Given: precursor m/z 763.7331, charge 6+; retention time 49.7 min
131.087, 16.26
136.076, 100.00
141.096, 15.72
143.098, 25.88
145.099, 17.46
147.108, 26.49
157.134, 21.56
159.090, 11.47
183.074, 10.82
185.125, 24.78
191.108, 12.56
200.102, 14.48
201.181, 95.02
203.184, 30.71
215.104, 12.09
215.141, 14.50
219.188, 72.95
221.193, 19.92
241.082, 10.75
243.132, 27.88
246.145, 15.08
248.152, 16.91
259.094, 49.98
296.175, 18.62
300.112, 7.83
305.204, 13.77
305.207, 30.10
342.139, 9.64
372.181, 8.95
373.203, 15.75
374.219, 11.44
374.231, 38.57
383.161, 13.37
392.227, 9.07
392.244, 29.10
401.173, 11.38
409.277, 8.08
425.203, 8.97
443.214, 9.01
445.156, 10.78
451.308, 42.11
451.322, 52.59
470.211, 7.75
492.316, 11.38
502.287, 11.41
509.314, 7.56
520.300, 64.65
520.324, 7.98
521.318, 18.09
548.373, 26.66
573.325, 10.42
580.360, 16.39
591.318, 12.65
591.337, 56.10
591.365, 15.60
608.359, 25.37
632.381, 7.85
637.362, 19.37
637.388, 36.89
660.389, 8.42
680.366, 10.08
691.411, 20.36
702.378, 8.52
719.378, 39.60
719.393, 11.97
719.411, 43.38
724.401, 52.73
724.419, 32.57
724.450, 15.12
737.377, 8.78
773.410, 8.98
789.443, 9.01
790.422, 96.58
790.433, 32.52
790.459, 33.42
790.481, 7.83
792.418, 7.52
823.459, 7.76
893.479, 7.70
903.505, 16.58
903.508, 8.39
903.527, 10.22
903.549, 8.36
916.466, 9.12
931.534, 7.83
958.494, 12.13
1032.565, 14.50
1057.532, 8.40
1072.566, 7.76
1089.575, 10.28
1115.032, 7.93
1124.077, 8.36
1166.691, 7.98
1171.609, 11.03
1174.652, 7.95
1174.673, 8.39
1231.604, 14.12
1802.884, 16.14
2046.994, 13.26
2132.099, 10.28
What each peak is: 451.322 = y(1) +K(+304.21) | 580.360 = y(2) +E | 637.388 = y(3) +G | 724.419 = y(4) +S | 773.410 = y(11) 2+ | 392.244 = b(1) +(+304.21)-S | 520.300 = b(2) +Q | 591.337 = b(3) +A | 719.393 = b(4) +Q | 790.433 = b(5) +A | 903.527 = b(6) +L | 1032.565 = b(7) +E | 502.287 = b(2)-H2O | 573.325 = b(3)-H2O | 702.378 = b(4)-NH3 | 492.316 = a(2) | 443.214 = internal ALEE | 445.156 = internal DVDD | 136.076 = imm Y
Candidates, best first:
  (+304.21)-SQAQALEEALDVDDLEADK(+304.21)RPEDLMLSYVSGEK(+304.21): 90%
Mods: an iTRAQ 8-plex tag on the N-terminus, an iTRAQ 8-plex tag on K19 and an iTRAQ 8-plex tag on K33
Formula: C176[13C]21H322N49[15N]3O69S
Error: -1.6 ppm
Share of listed intensity explained: 26%
Bonds covered: 12 of 32
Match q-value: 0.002
Protein: Eukaryotic translation initiation factor 3 subunit A (Ahy_B06g081995, A0A444YMJ1)
Residues: 105-137
Order not shown by the fragments: E8-E22, D23-V29

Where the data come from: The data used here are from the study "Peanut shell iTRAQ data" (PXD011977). Sample source (organism): Arachis hypogaea. Conditions of this sample: run type: fraction series; material: shell; extract: high-pH reversed-phase peptide fraction; itraq channels: mixed treatment conditions. The digesting enzyme was trypsin. The mass spectrometer was TripleTOF 5600.